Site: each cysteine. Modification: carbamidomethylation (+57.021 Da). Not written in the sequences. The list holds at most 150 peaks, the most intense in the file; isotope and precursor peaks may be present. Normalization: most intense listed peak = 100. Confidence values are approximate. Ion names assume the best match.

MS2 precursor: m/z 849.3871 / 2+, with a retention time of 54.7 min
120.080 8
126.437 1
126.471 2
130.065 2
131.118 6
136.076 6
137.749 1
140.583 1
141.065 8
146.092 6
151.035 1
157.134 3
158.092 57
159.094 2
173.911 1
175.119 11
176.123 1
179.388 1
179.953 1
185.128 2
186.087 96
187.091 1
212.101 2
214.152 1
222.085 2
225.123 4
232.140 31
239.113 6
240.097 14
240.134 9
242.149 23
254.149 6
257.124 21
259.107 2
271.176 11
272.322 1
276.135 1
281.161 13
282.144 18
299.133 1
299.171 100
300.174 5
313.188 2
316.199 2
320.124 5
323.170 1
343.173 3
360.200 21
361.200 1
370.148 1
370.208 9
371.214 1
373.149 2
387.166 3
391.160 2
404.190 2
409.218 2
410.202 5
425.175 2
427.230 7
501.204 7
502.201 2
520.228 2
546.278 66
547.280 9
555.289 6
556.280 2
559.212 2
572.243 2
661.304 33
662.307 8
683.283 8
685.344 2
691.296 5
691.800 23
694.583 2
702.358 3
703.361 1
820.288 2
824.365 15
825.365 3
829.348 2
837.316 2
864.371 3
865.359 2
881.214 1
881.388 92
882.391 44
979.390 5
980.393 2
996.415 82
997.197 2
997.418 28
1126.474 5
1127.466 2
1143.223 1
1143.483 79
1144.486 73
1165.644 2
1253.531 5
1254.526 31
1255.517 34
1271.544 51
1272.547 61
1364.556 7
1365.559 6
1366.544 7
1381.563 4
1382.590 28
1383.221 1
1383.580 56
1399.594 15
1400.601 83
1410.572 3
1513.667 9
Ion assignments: imm F 120.080 | imm Y 136.076 | int AI-CO 157.134 | a2 158.092 | imm W 159.094 | y1 175.119 | y1 M+1 176.123 | int AI 185.128 | b2 186.087 | b2 M+1 187.091 | y2 232.140 | int IQ 242.149 | int QQ 257.124 | a3 271.176 | int QF 276.135 | b3-H2O 281.161 | b3-NH3 282.144 | b3 299.171 | b3 M+1 300.174 | int AIQ 313.188 | int FN[Deamidated]G 320.124 | y3-NH3 343.173 | y3 360.200 | y3 M+1 361.200 | int IQQ 370.208 | int IQQ M+1 371.214 | int QFN[Deamidated] 391.160 | int QQF 404.190 | b4-H2O 409.218 | b4-NH3 410.202 | b4 427.230 | y4 546.278 | y4 M+1 547.280 | b5 555.289 | y9^2 572.243 | y5 661.304 | y5 M+1 662.307 | y11-H2O^2 691.296 | b6 702.358 | b6 M+1 703.361 | y6 824.365 | y6 M+1 825.365 | y7-NH3 864.371 | y7 881.388 | y7 M+1 882.391 | y8-NH3 979.390 | y8-NH3 M+1 980.393 | y8 996.415 | y8 M+1 997.418 | y9 1143.483 | y9 M+1 1144.486 | y10-H2O 1253.531 | y10-NH3 1254.526 | y10 1271.544 | y10 M+1 1272.547 | y11 1399.594
Call: NAIQQFN[Deamidated]GYDWQGR (99%)
Modifications: deamidation on N7; Chemical formula: C75H104N22O24; Calculated monoisotopic mass: 1696.7594 Da; Mass error: +0.2 ppm; Bonds covered: 12 of 13; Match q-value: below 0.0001; From protein: RRM domain-containing protein (SMACR_08294, A0A8S8ZQ09); Species: Sordaria macrospora

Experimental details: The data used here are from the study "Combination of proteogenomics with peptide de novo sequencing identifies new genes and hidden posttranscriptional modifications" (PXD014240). Sample origin: Sordaria macrospora. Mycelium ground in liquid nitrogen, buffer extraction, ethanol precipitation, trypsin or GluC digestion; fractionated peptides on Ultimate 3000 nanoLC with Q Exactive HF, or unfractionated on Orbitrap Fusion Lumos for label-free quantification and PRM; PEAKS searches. Protein digestion was performed with trypsin.